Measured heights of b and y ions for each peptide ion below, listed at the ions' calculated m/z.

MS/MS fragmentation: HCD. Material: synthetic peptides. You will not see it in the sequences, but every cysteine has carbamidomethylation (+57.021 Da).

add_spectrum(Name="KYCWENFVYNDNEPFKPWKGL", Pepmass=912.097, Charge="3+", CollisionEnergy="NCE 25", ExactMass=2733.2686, ions=[(317.218,42.8,"y3"),(486.787,71.4,"y8(2+)"),(514.718,14.3,"b7(2+)"),(600.350,100.0,"y5"),(608.330,28.6,"y10(2+)"),(722.865,14.3,"y12(2+)"),(728.445,14.3,"y6"),(767.318,14.3,"b5"),(804.396,28.6,"y13(2+)"),(881.361,28.6,"b6"),(881.862,42.8,"b13(2+)"),(972.567,85.7,"y8"),(1028.429,42.8,"b7"),(1127.498,71.4,"b8")])

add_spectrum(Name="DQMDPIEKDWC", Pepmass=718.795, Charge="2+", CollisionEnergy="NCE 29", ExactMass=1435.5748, ions=[(179.048,45.0,"y1"),(244.093,100.0,"b2"),(365.128,6.0,"y2"),(375.133,10.0,"b3"),(474.218,15.0,"y7(2+)"),(490.160,12.0,"b4"),(531.732,2.0,"y8(2+)"),(587.213,2.0,"b5"),(608.250,16.0,"y4"),(700.297,3.0,"b6"),(737.292,14.0,"y5"),(850.376,4.0,"y6"),(947.429,60.0,"y7"),(1062.456,14.0,"y8"),(1072.462,8.0,"b9"),(1193.497,9.0,"y9"),(1258.541,5.0,"b10")])

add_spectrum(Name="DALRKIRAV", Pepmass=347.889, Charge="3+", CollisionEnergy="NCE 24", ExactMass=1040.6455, ions=[(187.071,7.0,"b2"),(345.224,6.0,"y3"),(371.756,10.0,"y6(2+)"),(428.298,100.0,"y7(2+)"),(458.309,7.0,"y4"),(462.791,2.0,"b8(2+)"),(463.817,35.0,"y8(2+)"),(584.352,1.0,"b5"),(586.404,2.0,"y5")])

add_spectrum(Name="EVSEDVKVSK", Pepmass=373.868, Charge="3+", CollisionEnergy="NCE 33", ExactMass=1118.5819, ions=[(147.113,46.0,"y1"),(229.118,4.0,"b2"),(231.158,3.0,"y4(2+)"),(234.145,69.0,"y2"),(280.692,28.0,"y5(2+)"),(333.213,77.0,"y3"),(338.205,21.0,"y6(2+)"),(402.727,12.0,"y7(2+)"),(446.243,46.0,"y8(2+)"),(461.308,68.0,"y4"),(560.377,38.0,"y5"),(675.404,100.0,"y6"),(804.446,14.0,"y7"),(891.478,5.0,"y8")])